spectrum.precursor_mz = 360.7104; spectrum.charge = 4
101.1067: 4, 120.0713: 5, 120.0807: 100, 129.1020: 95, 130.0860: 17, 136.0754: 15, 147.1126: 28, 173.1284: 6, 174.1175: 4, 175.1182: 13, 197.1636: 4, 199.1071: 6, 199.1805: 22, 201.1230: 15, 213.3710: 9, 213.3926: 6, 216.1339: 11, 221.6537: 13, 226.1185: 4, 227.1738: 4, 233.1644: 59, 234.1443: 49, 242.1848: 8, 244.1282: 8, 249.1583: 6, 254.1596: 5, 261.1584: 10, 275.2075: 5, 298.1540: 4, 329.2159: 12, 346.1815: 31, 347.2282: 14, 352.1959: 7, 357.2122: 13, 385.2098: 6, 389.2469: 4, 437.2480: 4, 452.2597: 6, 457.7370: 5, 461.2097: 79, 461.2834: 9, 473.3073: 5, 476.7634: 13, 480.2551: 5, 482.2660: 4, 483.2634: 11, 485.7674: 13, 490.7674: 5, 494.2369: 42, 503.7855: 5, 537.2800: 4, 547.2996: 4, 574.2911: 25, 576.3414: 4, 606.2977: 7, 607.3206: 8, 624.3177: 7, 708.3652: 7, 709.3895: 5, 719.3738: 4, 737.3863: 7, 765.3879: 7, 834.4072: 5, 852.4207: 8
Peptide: IKDIPRPEGSISK
Confidence: 99%
Molecular formula: C63H110N18O20
Calculated mass: 1438.8144 Da
Matched intensity: 32%
Backbone bonds with an ion: 7 of 12
Source protein: Gliding motility-associated protein GldM (SAMN05192540_0620, A0A1H4JWF0)
Residues: 409-421
Neutral mass: 1438.812 Da
Order not fixed by the main ion series: I1-K2, P5-G9
Peak assignments: 101.1067: imm K | 129.1020: y_1-H2O | 130.0860: y_1-NH3 | 147.1126: y_1 | 174.1175: y_3++ | 216.1339: y_2-H2O | 234.1443: y_2 | 242.1848: b_2 | 329.2159: a_3 | 347.2282: y_3 | 357.2122: b_3 | 476.7634: y_9-H2O++ | 480.2551: int. PRPE | 485.7674: y_9++ | 503.7855: b_9++ | 537.2800: int. PRPEG | 547.2996: b_10++

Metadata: The sample derives from Maribacter sp. MAR_2009_72. The enzyme used for digestion was trypsin. These are HCD spectra acquired on Q Exactive HF.